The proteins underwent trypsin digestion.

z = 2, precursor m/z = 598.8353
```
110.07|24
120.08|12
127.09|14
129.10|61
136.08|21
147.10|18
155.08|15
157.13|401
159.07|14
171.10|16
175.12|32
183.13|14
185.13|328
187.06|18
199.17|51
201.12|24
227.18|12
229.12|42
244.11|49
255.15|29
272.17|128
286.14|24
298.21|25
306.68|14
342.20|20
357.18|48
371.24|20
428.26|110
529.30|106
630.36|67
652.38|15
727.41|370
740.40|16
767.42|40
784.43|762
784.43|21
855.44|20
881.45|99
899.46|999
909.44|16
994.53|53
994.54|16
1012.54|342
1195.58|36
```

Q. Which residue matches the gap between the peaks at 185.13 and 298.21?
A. Measured gap 113.08 versus residue mass 113.08: a match to leucine or isoleucine (L/I).

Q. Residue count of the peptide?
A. 12 amino acid residues.

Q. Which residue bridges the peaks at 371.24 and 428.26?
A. The peaks are 57.02 apart, matching glycine (G) with residue mass 57.02.

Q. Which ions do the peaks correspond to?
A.
175.12,y1 +R
272.17,y2 +P
371.24,y3 +V
428.26,y4 +G
630.36,y6 +TT
727.41,y7 +P
784.43,y8 +G
899.46,y9 +D
1012.54,y10 +I
185.13,b2 +AL
298.21,b3 +I
255.15,y2-17
306.68,y6-18^2+
881.45,y9-18
994.53,y10-18
157.13,a2
127.09,GP-28 internal
155.08,GP internal
201.12,ID-28 internal
229.12,ID internal
286.14,IDG internal
342.20,LID internal
357.18,GPTT internal

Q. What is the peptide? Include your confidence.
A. ALIDGPTTGVPR
Certainty: 99%

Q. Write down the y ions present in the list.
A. y1, y2, y3, y4, y6, y7, y8, y9 and y10.

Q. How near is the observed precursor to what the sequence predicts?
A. Error in ppm: 0.0 (calculated m/z 598.8353).

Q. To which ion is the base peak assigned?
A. That peak, m/z 899.46, is y9: the last 9 residues (DGPTTGVPR), charge 1+.

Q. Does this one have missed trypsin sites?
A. The peptide contains none.